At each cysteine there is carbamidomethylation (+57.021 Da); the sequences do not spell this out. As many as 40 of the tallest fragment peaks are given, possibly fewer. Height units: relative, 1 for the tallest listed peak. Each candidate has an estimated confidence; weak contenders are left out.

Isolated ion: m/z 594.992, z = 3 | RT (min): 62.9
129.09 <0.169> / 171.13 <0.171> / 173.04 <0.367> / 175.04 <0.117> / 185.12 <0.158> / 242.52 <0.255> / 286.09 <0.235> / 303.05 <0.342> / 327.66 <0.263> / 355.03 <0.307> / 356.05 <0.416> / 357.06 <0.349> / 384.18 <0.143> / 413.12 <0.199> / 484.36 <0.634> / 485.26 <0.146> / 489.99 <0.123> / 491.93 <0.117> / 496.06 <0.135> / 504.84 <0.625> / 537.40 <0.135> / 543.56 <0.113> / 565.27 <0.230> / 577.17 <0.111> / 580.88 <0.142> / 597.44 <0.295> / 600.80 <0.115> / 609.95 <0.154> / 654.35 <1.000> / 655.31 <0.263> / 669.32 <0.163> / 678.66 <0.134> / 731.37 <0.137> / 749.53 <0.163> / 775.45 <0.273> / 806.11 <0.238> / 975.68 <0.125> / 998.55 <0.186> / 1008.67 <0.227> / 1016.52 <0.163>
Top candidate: (carb)-ELAAHPLPGSIGIAHTR (90%)
Molecular formula: C78H127N25O23 | Calculated monoisotopic mass: 1781.9537 Da | Share of listed intensity explained: 64% | Bonds covered: 11 of 16 | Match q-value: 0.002 | Source protein: Glutamine--fructose-6-phosphate aminotransferase [isomerizing] (glmS, A0A7Y7QUD7) | Precursor neutral mass: 1781.954 Da
Ions assigned: y_6 654.35, y_4 484.36, y_10^2 504.84, b_1 173.04, y_5 597.44, b_7 775.45, y_6^2 327.66, y_6 13C 655.31, y_16^2 806.11, b_2 286.09, b_5 565.27, y_10 1008.67, y_3 413.12, b_10-H2O 998.55, y_15^2 749.53, b_10 1016.52, y_12^2 609.95, y_4 13C 485.26, y_7^2 384.18, y_13^2 678.66, y_1 175.04, y_12-H2O^2 600.80

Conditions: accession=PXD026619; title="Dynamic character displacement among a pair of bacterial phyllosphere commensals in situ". Species in the dataset: Rhizobium sp. Leaf68 and Sphingomonas sp. Leaf257. The proteins had been digested by trypsin. Peptides were fragmented with HCD and the spectra were recorded on Orbitrap Fusion. Fragment masses are of low resolution, good to about 0.5 m/z.